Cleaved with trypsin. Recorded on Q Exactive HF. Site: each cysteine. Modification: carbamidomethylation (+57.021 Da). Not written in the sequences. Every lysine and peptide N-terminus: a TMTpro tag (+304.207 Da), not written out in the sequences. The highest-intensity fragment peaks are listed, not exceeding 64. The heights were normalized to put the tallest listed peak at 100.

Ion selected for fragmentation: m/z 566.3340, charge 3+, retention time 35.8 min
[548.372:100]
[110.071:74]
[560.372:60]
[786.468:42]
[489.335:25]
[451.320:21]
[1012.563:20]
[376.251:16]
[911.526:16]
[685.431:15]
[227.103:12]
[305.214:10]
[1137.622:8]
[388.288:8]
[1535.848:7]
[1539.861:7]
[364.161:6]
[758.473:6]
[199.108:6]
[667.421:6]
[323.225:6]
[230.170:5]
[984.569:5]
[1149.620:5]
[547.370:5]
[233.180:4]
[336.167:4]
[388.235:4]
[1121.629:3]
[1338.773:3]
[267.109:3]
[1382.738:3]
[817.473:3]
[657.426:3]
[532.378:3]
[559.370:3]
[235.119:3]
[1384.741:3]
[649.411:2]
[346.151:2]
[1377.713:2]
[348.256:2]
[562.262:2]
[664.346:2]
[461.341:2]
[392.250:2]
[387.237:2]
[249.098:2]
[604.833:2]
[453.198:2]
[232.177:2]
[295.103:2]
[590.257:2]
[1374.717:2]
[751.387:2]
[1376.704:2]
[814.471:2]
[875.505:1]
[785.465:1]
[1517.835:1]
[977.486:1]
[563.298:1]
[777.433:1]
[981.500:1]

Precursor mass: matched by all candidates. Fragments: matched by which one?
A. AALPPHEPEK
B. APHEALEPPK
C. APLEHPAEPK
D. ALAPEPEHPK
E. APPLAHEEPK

D
Matched b and y ions stand at 5 for A, 4 for B, 4 for C, 14 for D and 4 for E.

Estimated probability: 99%
Assignments:
548.372  y2
110.071  H immonium
560.372  b3
786.468  b5
489.335  b2
451.320  y1
1012.563  b7
376.251  b1
911.526  y5
685.431  y3
227.103  int(PE)
305.214  cleaved tag
1137.622  y7
364.161  int(PEH)
758.473  a5
199.108  int(PE-CO)
667.421  y3-H2O
984.569  a7
1149.620  b8
1121.629  a8
267.109  int(EH)
657.426  b4
532.378  a3
235.119  int(HP)
346.151  int(PEH-H2O)
348.256  a1
461.341  a2
249.098  int(EH-H2O)
604.833  y8++
453.198  int(PEPE)
590.257  int(PEPEH)
814.471  y4